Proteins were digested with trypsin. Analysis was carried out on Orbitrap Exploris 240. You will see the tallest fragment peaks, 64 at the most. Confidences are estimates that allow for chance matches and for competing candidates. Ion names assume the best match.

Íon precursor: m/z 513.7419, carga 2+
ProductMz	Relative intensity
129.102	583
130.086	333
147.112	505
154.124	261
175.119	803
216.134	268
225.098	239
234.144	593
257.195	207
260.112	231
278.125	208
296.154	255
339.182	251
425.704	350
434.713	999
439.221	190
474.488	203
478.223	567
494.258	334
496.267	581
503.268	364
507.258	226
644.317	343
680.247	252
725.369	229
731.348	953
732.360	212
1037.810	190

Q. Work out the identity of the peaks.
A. {"129.102": "y1-H2O", "130.086": "y1-NH3", "147.112": "y1", "216.134": "y2-H2O", "225.098": "int SH", "234.144": "y2", "278.125": "b3-H2O", "425.704": "y7-H2O²⁺", "478.223": "y8²⁺", "507.258": "y4", "644.317": "y5", "731.348": "y6"}

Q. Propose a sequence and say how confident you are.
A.
1. ASHSHC[Carbamidomethyl]LSK - almost certain

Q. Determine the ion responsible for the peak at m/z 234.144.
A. At m/z 234.144: y2, corresponding to the last 2 residues (SK), charge 1+.

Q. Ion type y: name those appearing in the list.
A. y1, y2, y4, y5, y6 and y8.

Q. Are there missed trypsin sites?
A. There are none.

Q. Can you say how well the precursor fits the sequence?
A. Computed m/z 513.7429, giving -2.0 ppm error.